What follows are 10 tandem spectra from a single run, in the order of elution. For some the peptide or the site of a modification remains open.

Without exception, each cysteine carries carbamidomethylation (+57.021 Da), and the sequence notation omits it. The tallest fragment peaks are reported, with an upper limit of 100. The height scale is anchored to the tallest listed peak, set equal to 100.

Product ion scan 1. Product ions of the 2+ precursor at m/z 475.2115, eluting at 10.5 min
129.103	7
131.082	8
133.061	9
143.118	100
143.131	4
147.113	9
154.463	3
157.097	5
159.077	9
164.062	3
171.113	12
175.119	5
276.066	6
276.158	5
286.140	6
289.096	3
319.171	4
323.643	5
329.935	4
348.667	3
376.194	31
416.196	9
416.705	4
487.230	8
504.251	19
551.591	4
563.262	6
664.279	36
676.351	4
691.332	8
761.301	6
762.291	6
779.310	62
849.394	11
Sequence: GIDCQGGSR (prob. 99%)
PTMs: only the fixed ones
Mass error: +0.1 ppm
Protein match: Inhibin beta C chain (INHBC, P55103)
Order taken from the database: G1-I2, G7-S8
Fragment matches: 175.119 (y1), 319.171 (y3), 376.194 (y4), 504.251 (y5), 664.279 (y6), 779.310 (y7), 171.113 (b2), 286.140 (b3), 487.230 (y5-NH3), 323.643 (y6-H2O 2+), 761.301 (y7-H2O), 762.291 (y7-NH3), 143.118 (a2), 276.066 (int DC), 289.096 (int CQ)

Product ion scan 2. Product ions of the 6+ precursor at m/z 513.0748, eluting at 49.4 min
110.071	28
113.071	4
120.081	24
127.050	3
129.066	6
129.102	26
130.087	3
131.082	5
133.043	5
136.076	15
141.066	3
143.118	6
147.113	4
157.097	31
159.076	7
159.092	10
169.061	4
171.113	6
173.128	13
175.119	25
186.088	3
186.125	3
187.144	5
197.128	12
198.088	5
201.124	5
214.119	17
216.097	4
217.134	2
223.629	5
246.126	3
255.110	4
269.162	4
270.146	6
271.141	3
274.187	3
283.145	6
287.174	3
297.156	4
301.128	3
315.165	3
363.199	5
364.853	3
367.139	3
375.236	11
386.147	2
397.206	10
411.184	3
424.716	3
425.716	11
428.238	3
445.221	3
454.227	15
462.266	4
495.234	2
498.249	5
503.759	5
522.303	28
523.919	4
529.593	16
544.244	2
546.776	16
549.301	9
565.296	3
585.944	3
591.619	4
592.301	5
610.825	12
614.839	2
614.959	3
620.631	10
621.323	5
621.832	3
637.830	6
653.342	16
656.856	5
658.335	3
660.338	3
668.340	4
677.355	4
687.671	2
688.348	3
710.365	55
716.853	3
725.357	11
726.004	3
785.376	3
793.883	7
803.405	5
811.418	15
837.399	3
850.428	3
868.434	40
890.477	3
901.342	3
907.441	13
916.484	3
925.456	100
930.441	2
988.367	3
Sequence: LGQYHGDAGDSLSWHNDKPFSTVDRDR (prob. 99%)
PTMs: none
Mass error: -0.7 ppm
Protein match: Angiopoietin-related protein 6 (ANGPTL6, Q8NI99)
Order taken from the database: L1-G2, Q3-S11, S21-T22, V23-D24, R25-D26
Fragment matches: 175.119 (y1), 223.629 (y3 2+), 660.338 (y5), 424.716 (y7 2+), 498.249 (y8 2+), 546.776 (y9 2+), 364.853 (y9 3+), 610.825 (y10 2+), 668.340 (y11 2+), 725.357 (y12 2+), 793.883 (y13 2+), 529.593 (y13 3+), 591.619 (y14 3+), 930.441 (y15 2+), 620.631 (y15 3+), 658.335 (y16 3+), 171.113 (b2), 428.238 (y3-H2O), 544.244 (y4-NH3), 716.853 (y12-NH3 2+), 785.376 (y13-NH3 2+), 143.118 (a2), 367.139 (int HND), 495.234 (int HNDK), 110.071 (imm(H)), 120.081 (imm(F)), 136.076 (imm(Y)), 159.092 (imm(W))
Further peaks fit a co-eluting peptide: VGGTGMFTVR, charge 2, m/z 512.77; its peaks: 157.097 (b2), 214.119 (b3), 274.187 (y2), 315.165 (b4), 375.236 (y3), 522.303 (y4), 653.342 (y5), 710.365 (y6), 811.418 (y7), 868.434 (y8), 925.456 (y9)

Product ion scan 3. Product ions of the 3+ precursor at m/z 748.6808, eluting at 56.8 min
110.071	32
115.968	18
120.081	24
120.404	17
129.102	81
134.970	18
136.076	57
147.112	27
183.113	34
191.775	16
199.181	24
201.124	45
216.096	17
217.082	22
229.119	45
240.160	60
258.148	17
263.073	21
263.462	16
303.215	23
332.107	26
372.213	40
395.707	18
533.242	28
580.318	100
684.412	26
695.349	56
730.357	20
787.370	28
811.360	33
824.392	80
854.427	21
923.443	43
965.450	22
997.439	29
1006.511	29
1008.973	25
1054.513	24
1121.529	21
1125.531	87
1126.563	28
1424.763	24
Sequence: LDSELKNM[Oxidation]QDMVEDYRNK (prob. 85%)
PTMs: oxidation on M8
Mass error: +0.3 ppm
Protein match: Keratin, type II cytoskeletal 1 (KRT1, P04264)
Order taken from the database: L1-D2, S3-D10, Y15-N17
Fragment matches: 147.112 (y1), 580.318 (y4), 695.349 (y5), 824.392 (y6), 923.443 (y7), 1054.513 (y8), 229.119 (b2), 129.102 (y1-H2O), 201.124 (a2), 332.107 (int DSE), 136.076 (imm(Y))

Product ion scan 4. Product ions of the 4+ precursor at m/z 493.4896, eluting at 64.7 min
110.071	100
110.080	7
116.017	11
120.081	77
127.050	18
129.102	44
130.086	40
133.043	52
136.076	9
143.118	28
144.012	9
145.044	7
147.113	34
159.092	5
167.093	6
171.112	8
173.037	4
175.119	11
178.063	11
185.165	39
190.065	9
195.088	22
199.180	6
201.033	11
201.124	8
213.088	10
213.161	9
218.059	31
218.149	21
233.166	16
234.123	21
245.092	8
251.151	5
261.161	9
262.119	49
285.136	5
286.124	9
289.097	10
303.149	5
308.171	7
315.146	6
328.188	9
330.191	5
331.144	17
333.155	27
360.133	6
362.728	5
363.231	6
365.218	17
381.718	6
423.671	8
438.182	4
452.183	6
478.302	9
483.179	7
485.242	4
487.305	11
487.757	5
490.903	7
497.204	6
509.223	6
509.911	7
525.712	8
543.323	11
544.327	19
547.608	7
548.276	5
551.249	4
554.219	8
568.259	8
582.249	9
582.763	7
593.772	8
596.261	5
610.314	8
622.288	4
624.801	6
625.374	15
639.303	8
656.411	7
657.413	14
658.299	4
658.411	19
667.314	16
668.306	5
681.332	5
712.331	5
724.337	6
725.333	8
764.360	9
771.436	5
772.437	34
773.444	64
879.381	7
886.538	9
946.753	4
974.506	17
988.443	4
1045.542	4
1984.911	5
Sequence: CGILGHCQAPDHFLFAK (prob. 99%)
PTMs: only the fixed ones
Mass error: +0.1 ppm
Protein match: Complement receptor type 1 (CR1, P17927)
Order taken from the database: C1-G2, C7-Q8, P10-D11
Fragment matches: 147.113 (y1), 218.149 (y2), 365.218 (y3), 478.302 (y4), 625.374 (y5), 381.718 (y6 2+), 974.506 (y8), 487.757 (y8 2+), 1045.542 (y9), 667.314 (y11 2+), 490.903 (y12 3+), 764.360 (y13 2+), 509.911 (y13 3+), 547.608 (y14 3+), 218.059 (b2), 331.144 (b3), 129.102 (y1-H2O), 130.086 (y1-NH3), 201.124 (y2-NH3), 596.261 (b11-H2O 2+), 133.043 (a1), 190.065 (a2), 303.149 (a3), 308.171 (int LGH), 360.133 (int CQA), 483.179 (int GHCQ), 110.071 (imm(H)), 120.081 (imm(F))
Further peaks fit a co-eluting peptide: VLDLGPITR, charge 2, m/z 492.30; its peaks: 175.119 (y1), 213.161 (b2), 328.188 (b3), 543.323 (y5), 656.411 (y6), 771.436 (y7)

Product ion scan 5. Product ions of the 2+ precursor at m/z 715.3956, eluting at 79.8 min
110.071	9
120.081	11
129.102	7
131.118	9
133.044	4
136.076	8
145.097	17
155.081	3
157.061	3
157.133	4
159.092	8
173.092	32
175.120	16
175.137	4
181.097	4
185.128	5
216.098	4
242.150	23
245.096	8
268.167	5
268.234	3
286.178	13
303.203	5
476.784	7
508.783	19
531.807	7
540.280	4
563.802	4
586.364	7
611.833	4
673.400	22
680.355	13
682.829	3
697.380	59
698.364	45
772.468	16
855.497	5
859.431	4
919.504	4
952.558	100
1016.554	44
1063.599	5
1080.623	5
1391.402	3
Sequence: TALQPM[Oxidation]VSALNIR (prob. 99%)
PTMs: oxidation on M6
Mass error: +0.5 ppm
Protein match: Uromodulin (UMOD, P07911)
Order taken from the database: T1-A2, A9-I12
Fragment matches: 175.120 (y1), 586.364 (y5), 673.400 (y6), 772.468 (y7), 919.504 (y8), 1016.554 (y9), 508.783 (y9 2+), 173.092 (b2), 286.178 (b3), 952.558 (y9-CH4SO), 476.784 (y9-CH4SO 2+), 1080.623 (y10-CH4SO), 563.802 (y10-H2O 2+), 155.081 (b2-H2O), 268.167 (b3-H2O), 145.097 (a2)

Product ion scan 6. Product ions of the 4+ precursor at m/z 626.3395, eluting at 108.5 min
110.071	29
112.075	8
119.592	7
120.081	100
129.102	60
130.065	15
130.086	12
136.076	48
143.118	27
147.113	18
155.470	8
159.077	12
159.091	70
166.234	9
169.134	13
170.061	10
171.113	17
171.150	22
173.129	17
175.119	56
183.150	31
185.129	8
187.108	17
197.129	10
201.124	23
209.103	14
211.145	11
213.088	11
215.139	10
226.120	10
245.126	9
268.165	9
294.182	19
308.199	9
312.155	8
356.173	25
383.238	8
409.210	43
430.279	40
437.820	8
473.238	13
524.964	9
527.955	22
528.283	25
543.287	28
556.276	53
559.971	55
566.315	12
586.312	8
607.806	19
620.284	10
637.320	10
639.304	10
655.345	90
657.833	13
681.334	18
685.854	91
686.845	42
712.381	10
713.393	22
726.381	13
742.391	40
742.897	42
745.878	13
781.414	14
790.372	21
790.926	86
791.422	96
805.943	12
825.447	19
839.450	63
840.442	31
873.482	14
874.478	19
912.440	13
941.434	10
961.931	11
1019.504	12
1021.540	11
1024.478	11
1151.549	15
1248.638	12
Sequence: GLPPVDFVPPIGVESREPADAAIR (prob. 99%)
PTMs: none
Mass error: +0.4 ppm
Protein match: Mannosyl-oligosaccharide 1,2-alpha-mannosidase IA (MAN1A1, P33908)
Order taken from the database: G1-L2, P4-F7, G12-V13, S15-E17, P18-D20, A21-I23
Fragment matches: 175.119 (y1), 430.279 (y4), 713.393 (y7), 543.287 (y10 2+), 607.806 (y11 2+), 685.854 (y13 2+), 742.391 (y14 2+), 790.926 (y15 2+), 839.450 (y16 2+), 559.971 (y16 3+), 171.113 (b2), 268.165 (b3), 726.381 (b7), 825.447 (b8), 528.283 (y5-NH3), 143.118 (a2), 294.182 (int PPV), 308.199 (int LPP), 312.155 (int PVD), 409.210 (int PPVD), 556.276 (int PPVDF), 655.345 (int PPVDFV), 120.081 (imm(F)), 742.897 (y14 2+ isotope), 791.422 (y15 2+ isotope)

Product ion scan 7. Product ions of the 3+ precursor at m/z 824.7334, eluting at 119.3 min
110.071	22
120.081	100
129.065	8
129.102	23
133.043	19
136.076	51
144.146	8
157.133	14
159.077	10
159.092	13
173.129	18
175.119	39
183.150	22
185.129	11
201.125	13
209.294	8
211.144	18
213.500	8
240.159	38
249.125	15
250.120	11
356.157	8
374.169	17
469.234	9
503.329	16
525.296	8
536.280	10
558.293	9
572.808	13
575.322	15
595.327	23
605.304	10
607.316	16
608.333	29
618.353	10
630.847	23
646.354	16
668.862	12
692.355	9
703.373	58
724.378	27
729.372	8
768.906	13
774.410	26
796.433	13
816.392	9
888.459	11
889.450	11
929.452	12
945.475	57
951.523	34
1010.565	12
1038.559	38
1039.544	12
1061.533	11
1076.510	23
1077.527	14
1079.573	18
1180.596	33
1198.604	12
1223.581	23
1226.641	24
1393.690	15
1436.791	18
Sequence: SSQALAFESSAGIFMGNAGATGLER (prob. 99%)
PTMs: none
Mass error: +1.3 ppm
Protein match: Collagen alpha-1(XV) chain (COL15A1, P39059)
Order taken from the database: S1-A4, L5-A6, F7-A11, G12-I13, T21-E24
Fragment matches: 175.119 (y1), 575.322 (y5), 646.354 (y6), 703.373 (y7), 774.410 (y8), 888.459 (y9), 945.475 (y10), 1076.510 (y11), 1223.581 (y12), 1393.690 (y14), 374.169 (b4), 558.293 (b6), 356.157 (b4-H2O), 469.234 (b5-H2O), 816.392 (b8-H2O), 120.081 (imm(F))

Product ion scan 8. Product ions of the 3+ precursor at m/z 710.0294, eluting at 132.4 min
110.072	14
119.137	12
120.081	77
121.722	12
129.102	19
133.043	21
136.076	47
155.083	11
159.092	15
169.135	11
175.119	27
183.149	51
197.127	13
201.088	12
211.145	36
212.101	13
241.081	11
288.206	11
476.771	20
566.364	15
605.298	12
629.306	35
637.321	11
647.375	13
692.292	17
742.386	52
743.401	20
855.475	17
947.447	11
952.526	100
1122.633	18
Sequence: EAETFNSQVGLPILYFSGR (prob. 90%)
PTMs: none
Mass error: +1.3 ppm
Protein match: Pappalysin-2 (PAPPA2, Q9BXP8)
Order taken from the database: E1-A2, E3-N6, S7-V9, G10-L11, Y15-G18
Fragment matches: 175.119 (y1), 629.306 (y5), 742.386 (y6), 855.475 (y7), 952.526 (y8), 476.771 (y8 2+), 1122.633 (y10), 201.088 (b2), 692.292 (b6), 183.149 (int LP-CO), 211.145 (int LP), 120.081 (imm(F)), 136.076 (imm(Y))

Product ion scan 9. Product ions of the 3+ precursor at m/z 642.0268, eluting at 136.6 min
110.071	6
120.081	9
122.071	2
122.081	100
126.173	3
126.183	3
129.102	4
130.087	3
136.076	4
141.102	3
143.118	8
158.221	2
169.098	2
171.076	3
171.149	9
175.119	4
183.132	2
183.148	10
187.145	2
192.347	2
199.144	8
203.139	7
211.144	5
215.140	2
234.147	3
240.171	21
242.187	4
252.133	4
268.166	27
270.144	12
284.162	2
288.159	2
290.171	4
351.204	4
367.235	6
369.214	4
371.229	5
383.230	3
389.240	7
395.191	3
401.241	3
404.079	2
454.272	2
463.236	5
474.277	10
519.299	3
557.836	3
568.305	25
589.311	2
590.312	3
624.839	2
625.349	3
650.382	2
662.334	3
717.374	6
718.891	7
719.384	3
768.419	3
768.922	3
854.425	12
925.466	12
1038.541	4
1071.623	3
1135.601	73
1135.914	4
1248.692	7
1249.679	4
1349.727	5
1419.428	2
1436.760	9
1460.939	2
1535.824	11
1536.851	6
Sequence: KKFSAVSLCNISTEVLK (prob. 60%); or KKFSAVSLCNISTVELK (prob. 5%)
Fragment matches for the leading candidate: 717.374 (y13 2+), 129.102 (b2 2+), 1135.601 (b10), 568.305 (b10 2+), 1248.692 (b11), 624.839 (b11 2+), 1436.760 (b13), 718.891 (b13 2+), 130.087 (y1-NH3), 242.187 (y2-H2O), 240.171 (b2-NH3), 474.277 (b4-NH3), 371.229 (int AVSL), 120.081 (imm(F))

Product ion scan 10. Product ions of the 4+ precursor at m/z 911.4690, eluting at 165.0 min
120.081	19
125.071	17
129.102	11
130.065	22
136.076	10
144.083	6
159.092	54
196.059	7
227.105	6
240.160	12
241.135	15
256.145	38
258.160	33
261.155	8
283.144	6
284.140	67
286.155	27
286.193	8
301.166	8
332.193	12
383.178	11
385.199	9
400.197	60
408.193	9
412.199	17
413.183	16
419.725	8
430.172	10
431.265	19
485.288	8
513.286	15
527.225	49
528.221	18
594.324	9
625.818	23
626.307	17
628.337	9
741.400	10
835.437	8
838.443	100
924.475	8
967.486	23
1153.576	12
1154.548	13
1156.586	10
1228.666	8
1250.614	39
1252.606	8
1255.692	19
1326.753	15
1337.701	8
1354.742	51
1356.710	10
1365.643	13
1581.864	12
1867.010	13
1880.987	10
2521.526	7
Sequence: WVNLPEESLLRPAYVVPWQDPWEPFYVAGGK (prob. 99%)
PTMs: none
Mass error: +3.3 ppm
Protein match: Beta-1,4-glucuronyltransferase 1 (B4GAT1, O43505)
Order taken from the database: W1-V2, P5-R11, P12-V16, P17-Q19, G29-K31
Fragment matches: 261.155 (y3), 332.193 (y4), 431.265 (y5), 594.324 (y6), 741.400 (y7), 838.443 (y8), 419.725 (y8 2+), 967.486 (y9), 1153.576 (y10), 1250.614 (y11), 625.818 (y11 2+), 1365.643 (y12), 286.155 (b2), 400.197 (b3), 513.286 (b4), 1337.701 (b11), 1867.010 (b16), 129.102 (y1-H2O), 258.160 (a2), 485.288 (a4), 227.105 (int PE), 256.145 (int PW-CO), 284.140 (int PW), 408.193 (int PFY), 412.199 (int PWQ), 413.183 (int PWE), 430.172 (int WQD), 527.225 (int PWQD), 120.081 (imm(F)), 136.076 (imm(Y)), 159.092 (imm(W))

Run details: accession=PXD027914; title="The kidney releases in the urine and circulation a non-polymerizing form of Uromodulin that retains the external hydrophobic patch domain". This sample is of Homo sapiens origin. Sample details: material: urine; method: Orbitrap Exploris 480, FAIMS 3 compensation voltages, 180 min gradient. Protein digestion was performed with trypsin. The method of fragmentation was HCD.